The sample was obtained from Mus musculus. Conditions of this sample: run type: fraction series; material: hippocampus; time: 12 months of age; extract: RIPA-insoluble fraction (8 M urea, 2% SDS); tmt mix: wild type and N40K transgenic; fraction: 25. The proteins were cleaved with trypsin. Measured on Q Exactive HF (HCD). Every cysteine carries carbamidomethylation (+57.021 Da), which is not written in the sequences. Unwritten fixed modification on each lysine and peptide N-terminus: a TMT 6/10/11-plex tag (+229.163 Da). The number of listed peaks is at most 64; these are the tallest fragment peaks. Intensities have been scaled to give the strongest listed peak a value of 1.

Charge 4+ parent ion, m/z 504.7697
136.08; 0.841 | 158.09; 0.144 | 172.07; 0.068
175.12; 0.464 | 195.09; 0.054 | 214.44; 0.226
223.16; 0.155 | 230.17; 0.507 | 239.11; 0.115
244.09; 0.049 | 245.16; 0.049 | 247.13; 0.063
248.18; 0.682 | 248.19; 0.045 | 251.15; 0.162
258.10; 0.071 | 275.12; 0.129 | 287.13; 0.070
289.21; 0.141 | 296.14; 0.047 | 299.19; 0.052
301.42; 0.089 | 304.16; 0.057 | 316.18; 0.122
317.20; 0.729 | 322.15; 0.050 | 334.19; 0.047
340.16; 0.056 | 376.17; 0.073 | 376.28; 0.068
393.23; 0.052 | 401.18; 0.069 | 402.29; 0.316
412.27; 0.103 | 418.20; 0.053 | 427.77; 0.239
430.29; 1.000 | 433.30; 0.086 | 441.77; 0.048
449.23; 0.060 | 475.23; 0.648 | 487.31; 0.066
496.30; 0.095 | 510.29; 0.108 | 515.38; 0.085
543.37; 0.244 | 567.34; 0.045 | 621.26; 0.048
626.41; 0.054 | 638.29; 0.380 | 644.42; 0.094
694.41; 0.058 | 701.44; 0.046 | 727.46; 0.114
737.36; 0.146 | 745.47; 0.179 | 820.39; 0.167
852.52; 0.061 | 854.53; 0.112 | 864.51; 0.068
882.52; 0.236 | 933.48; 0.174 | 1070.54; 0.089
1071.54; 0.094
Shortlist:
1. SLITTHHLM(+15.99)VYGNER | 99%
Modifications: oxidation on M9 | Elemental formula: C85[13C]4H143N24[15N]O26S | Mass error: +1.8 ppm | Explained intensity: 78% | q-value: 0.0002 | Protein: Phosphatidylinositol-binding clathrin assembly protein (Picalm, Q7M6Y3) | Position in protein: 78-92 | Measured neutral mass: 2015.050 Da
Labelled peaks: b2 (430.29); immonium Y (136.08); b1 (317.20); y4 (475.23); intact tag (230.17); y1 (175.12); y5 (638.29); a2 (402.29); b3 (543.37); b6 (882.52); b5 (745.47); y8-CH4SO (933.48); y7-CH4SO (820.39); int(HL) (251.15); int(HL-CO) (223.16); y6 (737.36); y1-NH3 (158.09); a1 (289.21); int(HH) (275.12); int(TH) (239.11); b5-H2O (727.46); a6 (854.53); b7(2+) (510.29); b2-H2O (412.27); b4 (644.42); y9-CH4SO+i (1071.54); y9-CH4SO (1070.54); a3 (515.38); int(THH) (376.17); y2-NH3 (287.13); y3-NH3 (401.18); int(GN) (172.07); b6-H2O (864.51); int(HH-CO) (247.13); y2 (304.16); int(TTH) (340.16); b4-H2O (626.41); y3 (418.20); int(TTH-H2O) (322.15); int(NE) (244.09); y5-NH3 (621.26); b6(2+) (441.77)